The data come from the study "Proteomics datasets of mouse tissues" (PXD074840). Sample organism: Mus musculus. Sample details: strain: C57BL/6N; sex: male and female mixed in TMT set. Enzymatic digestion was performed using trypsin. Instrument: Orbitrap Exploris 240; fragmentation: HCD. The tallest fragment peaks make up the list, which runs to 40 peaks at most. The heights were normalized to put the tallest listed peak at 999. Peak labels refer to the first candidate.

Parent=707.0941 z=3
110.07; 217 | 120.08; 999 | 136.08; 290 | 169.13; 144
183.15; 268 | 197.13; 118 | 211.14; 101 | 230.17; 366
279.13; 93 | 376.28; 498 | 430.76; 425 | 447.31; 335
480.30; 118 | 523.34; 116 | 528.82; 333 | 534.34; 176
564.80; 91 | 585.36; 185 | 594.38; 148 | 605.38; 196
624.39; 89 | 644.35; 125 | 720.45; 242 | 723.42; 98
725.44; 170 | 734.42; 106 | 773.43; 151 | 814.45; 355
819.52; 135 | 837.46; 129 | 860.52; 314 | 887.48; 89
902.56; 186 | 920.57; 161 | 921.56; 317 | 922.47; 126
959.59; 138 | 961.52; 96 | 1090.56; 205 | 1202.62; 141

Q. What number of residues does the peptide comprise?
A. The peptide has 14 residues.

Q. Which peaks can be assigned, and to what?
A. 120.08 = imm. F; 169.13 = int VP-CO; 183.15 = int PI-CO; 197.13 = int VP; 211.14 = int PI; 230.17 = whole tag; 376.28 = y1; 430.76 = b5++; 447.31 = y2; 480.30 = b6++; 528.82 = b7++; 585.36 = b8++; 594.38 = y3; 723.42 = y4; 837.46 = y5; 860.52 = b5; 959.59 = b6

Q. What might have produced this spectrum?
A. [TMT6plex]-RLVFDVPILNEFAK[TMT6plex], probability 99%

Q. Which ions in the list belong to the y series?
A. y1, y2, y3, y4 and y5.

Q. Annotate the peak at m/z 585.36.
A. The ion observed at m/z 585.36 is b8++. It represents the first 8 residues (RLVFDVPI), charge 2+.

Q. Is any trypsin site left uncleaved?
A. The enzyme failed to cut after R1, giving a count of 1.

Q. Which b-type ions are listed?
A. b5, b6, b7 and b8.